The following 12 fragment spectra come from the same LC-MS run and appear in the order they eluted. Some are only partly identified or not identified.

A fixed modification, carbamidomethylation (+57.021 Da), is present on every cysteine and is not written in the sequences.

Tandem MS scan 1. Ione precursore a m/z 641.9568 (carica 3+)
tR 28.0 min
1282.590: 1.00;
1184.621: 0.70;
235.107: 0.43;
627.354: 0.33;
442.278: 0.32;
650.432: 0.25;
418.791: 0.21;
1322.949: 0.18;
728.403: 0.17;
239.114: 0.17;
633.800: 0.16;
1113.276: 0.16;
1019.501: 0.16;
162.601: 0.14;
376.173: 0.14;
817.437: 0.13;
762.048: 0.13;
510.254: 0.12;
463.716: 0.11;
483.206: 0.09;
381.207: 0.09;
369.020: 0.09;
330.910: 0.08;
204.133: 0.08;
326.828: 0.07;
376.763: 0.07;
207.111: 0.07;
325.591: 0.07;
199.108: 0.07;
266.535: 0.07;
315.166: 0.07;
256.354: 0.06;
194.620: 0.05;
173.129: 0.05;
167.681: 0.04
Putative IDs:
- THHPSPMS(ph)PGSTGQPLGR | 55%
- THHPS(ph)PMSPGSTGQPLGR | 25%
- THHPSPMSPGS(ph)TGQPLGR | 10%
Matched peaks (best match): 442.278 [y4] | 627.354 [y6] | 728.403 [y7] | 239.114 [b2] | 376.173 [b3]

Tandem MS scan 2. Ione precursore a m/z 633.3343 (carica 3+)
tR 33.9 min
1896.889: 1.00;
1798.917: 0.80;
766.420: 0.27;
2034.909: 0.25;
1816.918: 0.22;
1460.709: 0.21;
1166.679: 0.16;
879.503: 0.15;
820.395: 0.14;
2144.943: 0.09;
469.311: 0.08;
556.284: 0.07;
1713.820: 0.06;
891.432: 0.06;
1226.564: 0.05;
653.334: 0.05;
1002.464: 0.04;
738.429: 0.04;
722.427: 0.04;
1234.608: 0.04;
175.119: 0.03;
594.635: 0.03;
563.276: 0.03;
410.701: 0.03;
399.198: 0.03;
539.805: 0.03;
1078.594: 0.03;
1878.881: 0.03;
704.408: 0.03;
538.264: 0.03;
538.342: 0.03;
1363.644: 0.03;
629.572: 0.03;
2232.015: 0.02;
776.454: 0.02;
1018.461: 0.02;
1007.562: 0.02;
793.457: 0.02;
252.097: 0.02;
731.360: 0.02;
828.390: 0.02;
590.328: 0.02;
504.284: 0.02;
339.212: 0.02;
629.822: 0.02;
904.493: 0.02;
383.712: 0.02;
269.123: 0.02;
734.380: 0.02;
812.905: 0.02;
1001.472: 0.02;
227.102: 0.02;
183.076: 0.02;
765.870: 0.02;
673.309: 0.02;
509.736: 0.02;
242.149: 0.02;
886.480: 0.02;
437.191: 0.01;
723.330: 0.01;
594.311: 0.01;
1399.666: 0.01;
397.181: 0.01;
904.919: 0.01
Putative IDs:
- RAPGSSPLLQAPSS(ph)PPKK | 90%
- RAPGSSPLLQAPS(ph)SPPKK | 10%
Bond coverage: 7 of 17; Order not shown by the fragments: R1-S6, P12-S14, P15-K18
Matched peaks (best match): 469.311 [y4] | 820.395 [y7] | 410.701 [y7++] | 891.432 [y8] | 556.284 [b6] | 653.334 [b7] | 766.420 [b8] | 383.712 [b8++] | 879.503 [b9] | 1007.562 [b10] | 504.284 [b10++] | 1078.594 [b11] | 539.805 [b11++] | 793.457 [y8-H3PO4] | 1001.472 [y9-H2O] | 1002.464 [y9-NH3] | 738.429 [a8]

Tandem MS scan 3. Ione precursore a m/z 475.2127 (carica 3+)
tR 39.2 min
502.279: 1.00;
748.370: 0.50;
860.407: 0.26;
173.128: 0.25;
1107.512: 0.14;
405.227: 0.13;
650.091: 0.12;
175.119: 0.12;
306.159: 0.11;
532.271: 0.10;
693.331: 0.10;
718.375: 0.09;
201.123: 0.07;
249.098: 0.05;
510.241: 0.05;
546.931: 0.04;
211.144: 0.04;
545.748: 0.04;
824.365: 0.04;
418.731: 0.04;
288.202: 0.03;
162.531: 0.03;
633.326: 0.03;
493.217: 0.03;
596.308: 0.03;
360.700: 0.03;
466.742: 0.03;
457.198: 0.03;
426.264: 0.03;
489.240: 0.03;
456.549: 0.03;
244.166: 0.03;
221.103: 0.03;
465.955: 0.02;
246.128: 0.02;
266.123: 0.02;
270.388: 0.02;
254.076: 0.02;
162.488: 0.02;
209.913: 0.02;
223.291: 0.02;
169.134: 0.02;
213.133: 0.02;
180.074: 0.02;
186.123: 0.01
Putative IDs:
- SIQHSAS(ph)MPVMR | 70%
- SIQHS(ph)ASMPVMR | 30%
Matched peaks (best match): 175.119 [y1] | 306.159 [y2] | 405.227 [y3] | 502.279 [y4] | 633.326 [y5] | 201.123 [b2] | 860.407 [y8-H3PO4] | 693.331 [b7-H3PO4] | 824.365 [b8-H3PO4] | 173.128 [a2] | 266.123 [int. QH]

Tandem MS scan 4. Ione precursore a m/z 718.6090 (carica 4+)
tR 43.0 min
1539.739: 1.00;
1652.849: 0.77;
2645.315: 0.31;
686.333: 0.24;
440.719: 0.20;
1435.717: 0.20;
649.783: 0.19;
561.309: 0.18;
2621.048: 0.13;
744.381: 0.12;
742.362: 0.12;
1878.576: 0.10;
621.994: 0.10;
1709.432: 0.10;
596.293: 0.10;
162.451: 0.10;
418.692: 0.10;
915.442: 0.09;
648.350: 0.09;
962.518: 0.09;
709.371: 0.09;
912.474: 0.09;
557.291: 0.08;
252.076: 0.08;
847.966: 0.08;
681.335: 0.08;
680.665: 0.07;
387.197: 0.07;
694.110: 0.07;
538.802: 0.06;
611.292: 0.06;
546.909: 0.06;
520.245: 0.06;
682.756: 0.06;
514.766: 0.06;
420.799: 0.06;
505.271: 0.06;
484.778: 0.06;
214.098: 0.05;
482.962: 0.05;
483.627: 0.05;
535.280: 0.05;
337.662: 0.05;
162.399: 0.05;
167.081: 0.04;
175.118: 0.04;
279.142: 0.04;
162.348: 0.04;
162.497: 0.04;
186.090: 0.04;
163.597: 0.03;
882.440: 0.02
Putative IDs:
- KPPTHSPPS(ph)PLLGNANNPNKTEIPDR | 80%
- KPPTHS(ph)PPSPLLGNANNPNKTEIPDR | 10%
Matched peaks (best match): 175.118 [y1] | 387.197 [y3] | 535.280 [y9++] | 1539.739 [y14] | 561.309 [b5] | 2645.315 [y25-H3PO4] | 686.333 [b13-H2O++] | 694.110 [precursor-H3PO4++++] | 520.245 [int. PPTHS]

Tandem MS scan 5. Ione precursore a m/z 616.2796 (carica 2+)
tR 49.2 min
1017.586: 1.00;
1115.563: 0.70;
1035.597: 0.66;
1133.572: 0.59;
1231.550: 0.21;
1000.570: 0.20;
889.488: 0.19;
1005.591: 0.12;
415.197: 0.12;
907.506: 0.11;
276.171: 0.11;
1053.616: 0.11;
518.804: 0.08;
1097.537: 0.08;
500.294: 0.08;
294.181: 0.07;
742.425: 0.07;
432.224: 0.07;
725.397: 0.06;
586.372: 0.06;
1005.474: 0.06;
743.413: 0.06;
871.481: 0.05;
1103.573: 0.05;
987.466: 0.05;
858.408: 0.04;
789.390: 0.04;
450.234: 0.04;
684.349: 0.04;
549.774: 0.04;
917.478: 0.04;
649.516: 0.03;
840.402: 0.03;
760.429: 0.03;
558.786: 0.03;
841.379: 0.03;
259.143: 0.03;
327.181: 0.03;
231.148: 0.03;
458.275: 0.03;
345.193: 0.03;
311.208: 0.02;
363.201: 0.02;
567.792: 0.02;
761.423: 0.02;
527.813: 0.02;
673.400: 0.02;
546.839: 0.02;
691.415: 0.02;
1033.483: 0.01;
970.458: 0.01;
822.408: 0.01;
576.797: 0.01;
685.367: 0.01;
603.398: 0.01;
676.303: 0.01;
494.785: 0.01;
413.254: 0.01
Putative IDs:
- KFS(ph)LKSS(ph)FK | 85%
- KFS(ph)LKS(ph)SFK | 5%
Bond coverage: 5 of 8; Order not shown by the fragments: K1-F2, S6-S7, F8-K9
Matched peaks (best match): 294.181 [y2] | 676.303 [y5] | 789.390 [y6] | 276.171 [b2] | 684.349 [b5] | 363.201 [y3-H3PO4] | 450.234 [y4-H3PO4] | 691.415 [y6-H3PO4] | 858.408 [y7-H3PO4] | 1005.474 [y8-H3PO4] | 259.143 [b2-NH3] | 345.193 [b3-H3PO4] | 458.275 [b4-H3PO4] | 586.372 [b5-H3PO4] | 673.400 [b6-H3PO4] | 840.402 [b7-H3PO4] | 987.466 [b8-H3PO4] | 1231.550 [precursor]

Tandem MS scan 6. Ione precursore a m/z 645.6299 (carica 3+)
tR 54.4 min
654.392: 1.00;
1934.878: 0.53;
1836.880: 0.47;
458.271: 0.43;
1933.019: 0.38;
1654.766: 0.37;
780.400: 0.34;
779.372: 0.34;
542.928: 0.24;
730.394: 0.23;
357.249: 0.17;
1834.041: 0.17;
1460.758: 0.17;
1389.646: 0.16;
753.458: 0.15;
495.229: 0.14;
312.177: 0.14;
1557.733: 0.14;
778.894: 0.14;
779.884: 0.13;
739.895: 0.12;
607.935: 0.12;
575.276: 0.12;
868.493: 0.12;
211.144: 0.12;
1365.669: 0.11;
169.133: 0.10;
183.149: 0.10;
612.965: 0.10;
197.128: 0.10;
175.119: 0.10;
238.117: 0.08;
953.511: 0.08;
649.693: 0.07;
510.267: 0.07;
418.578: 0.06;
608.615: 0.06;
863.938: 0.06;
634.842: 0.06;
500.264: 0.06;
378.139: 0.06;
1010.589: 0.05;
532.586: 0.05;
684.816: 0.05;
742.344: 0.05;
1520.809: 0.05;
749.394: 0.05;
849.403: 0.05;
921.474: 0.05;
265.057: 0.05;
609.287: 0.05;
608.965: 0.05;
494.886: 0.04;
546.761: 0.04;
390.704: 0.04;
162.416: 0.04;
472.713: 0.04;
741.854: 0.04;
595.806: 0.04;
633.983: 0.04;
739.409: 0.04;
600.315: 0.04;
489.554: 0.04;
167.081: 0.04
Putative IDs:
- LPS(ph)PAGSVKAS(ph)PELEHR | 55%
- LPS(ph)PAGS(ph)VKASPELEHR | 30%
Matched peaks (best match): 175.119 [y1] | 312.177 [y2] | 780.400 [y6] | 390.704 [y6++] | 1389.646 [y12] | 1557.733 [y14] | 779.372 [y14++] | 607.935 [y16+++] | 211.144 [b2] | 378.139 [b3] | 730.394 [y14-H3PO4++] | 183.149 [a2] | 612.965 [precursor-H3PO4+++] | 1934.878 [precursor]

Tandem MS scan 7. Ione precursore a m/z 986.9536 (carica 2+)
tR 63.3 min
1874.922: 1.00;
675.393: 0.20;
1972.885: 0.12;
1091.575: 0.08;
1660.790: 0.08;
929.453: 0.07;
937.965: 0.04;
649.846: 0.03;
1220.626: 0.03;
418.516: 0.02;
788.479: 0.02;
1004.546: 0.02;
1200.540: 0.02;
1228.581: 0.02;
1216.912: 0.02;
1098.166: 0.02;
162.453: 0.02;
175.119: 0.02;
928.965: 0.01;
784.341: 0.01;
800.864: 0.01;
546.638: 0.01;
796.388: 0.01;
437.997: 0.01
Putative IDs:
- TIS(ph)NEQESSELPFQKR | 70%
- T(ph)ISNEQESSELPFQKR | 30%
Matched peaks (best match): 175.119 [y1] | 675.393 [y5] | 788.479 [y6] | 1004.546 [y8] | 1091.575 [y9] | 1220.626 [y10] | 796.388 [y13++] | 1660.790 [y14-H3PO4] | 784.341 [b7-H3PO4] | 1200.540 [b11-H3PO4] | 937.965 [precursor-H3PO4++]

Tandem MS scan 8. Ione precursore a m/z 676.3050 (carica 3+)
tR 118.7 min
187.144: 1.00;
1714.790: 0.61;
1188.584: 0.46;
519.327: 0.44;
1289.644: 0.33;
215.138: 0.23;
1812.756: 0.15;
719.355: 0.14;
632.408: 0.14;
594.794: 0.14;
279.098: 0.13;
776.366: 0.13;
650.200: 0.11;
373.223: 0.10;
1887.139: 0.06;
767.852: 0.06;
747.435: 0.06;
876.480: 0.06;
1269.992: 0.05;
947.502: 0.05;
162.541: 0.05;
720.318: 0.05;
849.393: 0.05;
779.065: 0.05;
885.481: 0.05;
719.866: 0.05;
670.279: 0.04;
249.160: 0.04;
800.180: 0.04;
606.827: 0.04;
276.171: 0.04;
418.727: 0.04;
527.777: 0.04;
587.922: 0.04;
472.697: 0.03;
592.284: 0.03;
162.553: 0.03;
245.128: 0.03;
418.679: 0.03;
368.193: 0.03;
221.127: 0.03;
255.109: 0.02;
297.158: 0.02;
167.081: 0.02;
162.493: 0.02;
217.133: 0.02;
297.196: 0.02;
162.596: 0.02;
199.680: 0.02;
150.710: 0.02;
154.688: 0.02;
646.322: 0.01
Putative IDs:
- TLYDFTGS(ph)DAEDLPFKK | 99%
Bond coverage: 7 of 16; Order not shown by the fragments: T1-L2, Y3-D4, F5-D9, P14-K17
Matched peaks: 519.327 [y4] | 632.408 [y5] | 747.435 [y6] | 876.480 [y7] | 947.502 [y8] | 767.852 [y13++] | 1812.756 [y15] | 215.138 [b2] | 1188.584 [y11-H3PO4] | 594.794 [y11-H3PO4++] | 1289.644 [y12-H3PO4] | 776.366 [y14-H3PO4++] | 1714.790 [y15-H3PO4] | 187.144 [a2] | 217.133 [int. PF-CO] | 245.128 [int. PF] | 276.171 [int. FK] | 279.098 [int. YD] | 373.223 [int. PFK]

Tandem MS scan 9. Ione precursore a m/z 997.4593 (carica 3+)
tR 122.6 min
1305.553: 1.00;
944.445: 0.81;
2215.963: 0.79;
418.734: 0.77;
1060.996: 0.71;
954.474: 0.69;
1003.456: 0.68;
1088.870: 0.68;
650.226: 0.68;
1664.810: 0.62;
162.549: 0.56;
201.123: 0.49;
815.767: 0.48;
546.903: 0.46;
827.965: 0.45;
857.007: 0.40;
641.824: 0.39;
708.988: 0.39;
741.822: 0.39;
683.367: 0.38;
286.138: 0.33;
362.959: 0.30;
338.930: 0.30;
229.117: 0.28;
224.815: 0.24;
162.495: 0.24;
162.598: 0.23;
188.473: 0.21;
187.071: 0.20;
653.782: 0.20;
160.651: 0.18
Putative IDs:
- DLGEDNILDGTFARPAPPS(ph)PPQEAQM(ox)K | 60%
Matched peaks: 944.445 [y8] | 1305.553 [y11] | 1003.456 [y18++] | 229.117 [b2] | 286.138 [b3] | 954.474 [y18-H3PO4++] | 201.123 [a2]

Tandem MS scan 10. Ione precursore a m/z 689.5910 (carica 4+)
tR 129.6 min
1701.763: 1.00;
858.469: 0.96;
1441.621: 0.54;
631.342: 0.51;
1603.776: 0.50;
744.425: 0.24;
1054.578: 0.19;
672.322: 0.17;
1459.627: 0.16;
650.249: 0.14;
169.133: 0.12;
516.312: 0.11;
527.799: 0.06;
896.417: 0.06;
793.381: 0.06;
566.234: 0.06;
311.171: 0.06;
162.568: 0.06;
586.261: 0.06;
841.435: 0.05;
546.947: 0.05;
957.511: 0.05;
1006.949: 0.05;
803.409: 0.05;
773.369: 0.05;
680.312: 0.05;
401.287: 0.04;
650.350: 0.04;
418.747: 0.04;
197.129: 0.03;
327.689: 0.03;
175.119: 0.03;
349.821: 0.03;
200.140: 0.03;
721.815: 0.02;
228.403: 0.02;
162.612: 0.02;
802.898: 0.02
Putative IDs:
- DRSSS(ph)APNVHINTIEPVNIDDLIR | 35%
- DRSS(ph)SAPNVHINTIEPVNIDDLIR | 30%
- DRS(ph)SSAPNVHINTIEPVNIDDLIR | 25%
Matched peaks (best match): 175.119 [y1] | 401.287 [y3] | 516.312 [y4] | 631.342 [y5] | 744.425 [y6] | 858.469 [y7] | 527.799 [y9++] | 566.234 [b10++] | 1459.627 [b13] | 1701.763 [b15] | 841.435 [y7-NH3] | 586.261 [b6-H3PO4] | 896.417 [b9-H3PO4] | 1441.621 [b13-H2O] | 1603.776 [b15-H3PO4] | 169.133 [int. PV-CO] | 197.129 [int. PV] | 311.171 [int. PNV]

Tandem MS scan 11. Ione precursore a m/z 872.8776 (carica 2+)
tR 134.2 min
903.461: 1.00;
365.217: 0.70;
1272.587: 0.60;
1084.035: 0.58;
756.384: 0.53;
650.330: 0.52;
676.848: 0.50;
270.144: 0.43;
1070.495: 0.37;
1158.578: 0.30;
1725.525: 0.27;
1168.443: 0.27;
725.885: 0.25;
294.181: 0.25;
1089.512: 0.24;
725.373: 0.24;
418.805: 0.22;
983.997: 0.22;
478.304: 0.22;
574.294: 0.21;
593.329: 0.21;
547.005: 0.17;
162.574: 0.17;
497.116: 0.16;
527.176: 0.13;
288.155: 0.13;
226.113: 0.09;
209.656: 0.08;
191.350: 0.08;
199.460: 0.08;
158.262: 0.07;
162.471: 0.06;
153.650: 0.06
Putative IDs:
- SSLSNS(ph)GEFYDIAFK | 95%
Bond coverage: 6 of 14; Order not shown by the fragments: S1-L3, S4-E8, F9-Y10, F14-K15
Matched peaks: 294.181 [y2] | 365.217 [y3] | 478.304 [y4] | 593.329 [y5] | 903.461 [y7] | 288.155 [b3] | 1272.587 [y11-H3PO4] | 270.144 [b3-H2O]

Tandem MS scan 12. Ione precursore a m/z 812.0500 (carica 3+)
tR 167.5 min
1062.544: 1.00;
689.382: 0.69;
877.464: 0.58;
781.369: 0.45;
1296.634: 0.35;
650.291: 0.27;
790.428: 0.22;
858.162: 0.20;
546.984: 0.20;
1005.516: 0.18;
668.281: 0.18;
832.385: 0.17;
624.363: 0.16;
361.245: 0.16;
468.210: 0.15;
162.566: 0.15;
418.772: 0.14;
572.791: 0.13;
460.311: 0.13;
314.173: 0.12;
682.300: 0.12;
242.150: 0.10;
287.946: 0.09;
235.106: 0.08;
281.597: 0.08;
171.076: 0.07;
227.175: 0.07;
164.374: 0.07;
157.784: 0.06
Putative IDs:
- S(ph)TSDLAELLQSFGGASTGGDVLTK | 45%
- ST(ph)SDLAELLQSFGGASTGGDVLTK | 25%
- STS(ph)DLAELLQSFGGASTGGDVLTK | 15%
Matched peaks (best match): 361.245 [y3] | 460.311 [y4] | 689.382 [y7] | 790.428 [y8] | 877.464 [y9] | 1005.516 [y11] | 1062.544 [y12] | 1296.634 [y14] | 171.076 [b2-H3PO4] | 227.175 [int. LL] | 235.106 [int. SF] | 242.150 [int. LQ] | 314.173 [int. LAE]

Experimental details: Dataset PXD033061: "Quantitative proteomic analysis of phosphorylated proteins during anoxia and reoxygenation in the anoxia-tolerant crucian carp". This one is from Carassius carassius. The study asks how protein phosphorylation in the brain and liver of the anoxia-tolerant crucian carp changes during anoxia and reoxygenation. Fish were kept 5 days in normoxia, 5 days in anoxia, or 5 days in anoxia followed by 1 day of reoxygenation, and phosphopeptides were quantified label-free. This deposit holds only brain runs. The sample: material: brain; extract: phosphopeptides (TiO2 enrichment). Peptides were generated by digestion with trypsin. Note that the instrument was Q Exactive.